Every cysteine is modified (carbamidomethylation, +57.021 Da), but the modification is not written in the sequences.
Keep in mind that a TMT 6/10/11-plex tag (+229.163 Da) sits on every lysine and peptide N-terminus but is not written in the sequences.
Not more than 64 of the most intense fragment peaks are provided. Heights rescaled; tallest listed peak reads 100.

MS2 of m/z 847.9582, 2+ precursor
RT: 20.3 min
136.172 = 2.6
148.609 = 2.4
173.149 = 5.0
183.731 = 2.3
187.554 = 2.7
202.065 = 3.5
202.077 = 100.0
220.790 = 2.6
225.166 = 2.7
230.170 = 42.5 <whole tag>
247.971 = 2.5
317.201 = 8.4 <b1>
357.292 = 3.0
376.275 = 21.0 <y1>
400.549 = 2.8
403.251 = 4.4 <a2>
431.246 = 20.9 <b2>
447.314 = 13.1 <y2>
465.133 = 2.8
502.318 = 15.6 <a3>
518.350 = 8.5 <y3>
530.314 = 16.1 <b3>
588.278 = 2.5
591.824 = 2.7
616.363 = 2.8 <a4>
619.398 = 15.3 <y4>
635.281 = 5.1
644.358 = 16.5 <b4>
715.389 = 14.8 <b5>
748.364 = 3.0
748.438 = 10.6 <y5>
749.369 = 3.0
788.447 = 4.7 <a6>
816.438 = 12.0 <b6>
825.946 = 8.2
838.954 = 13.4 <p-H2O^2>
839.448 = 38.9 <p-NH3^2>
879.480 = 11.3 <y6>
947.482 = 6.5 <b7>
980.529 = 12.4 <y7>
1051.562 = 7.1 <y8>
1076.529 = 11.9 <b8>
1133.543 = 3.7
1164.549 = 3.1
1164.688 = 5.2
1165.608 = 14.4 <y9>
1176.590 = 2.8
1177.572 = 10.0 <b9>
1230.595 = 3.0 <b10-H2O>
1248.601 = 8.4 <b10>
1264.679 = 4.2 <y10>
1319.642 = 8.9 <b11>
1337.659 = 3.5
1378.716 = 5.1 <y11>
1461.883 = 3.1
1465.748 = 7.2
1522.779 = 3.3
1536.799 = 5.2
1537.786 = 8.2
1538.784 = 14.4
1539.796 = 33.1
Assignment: SNVNATMETAAK - 99%
PTMs: only the fixed ones | Elemental formula: C65[13C]8H125N17[15N]2O24S | Calculated mass: 1693.9075 Da | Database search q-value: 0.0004 | Order not shown by the fragments: none

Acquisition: Sample source (organism): Chryseobacterium sp. P567. Protein cleavage by trypsin. Setup: Orbitrap Exploris 480, HCD.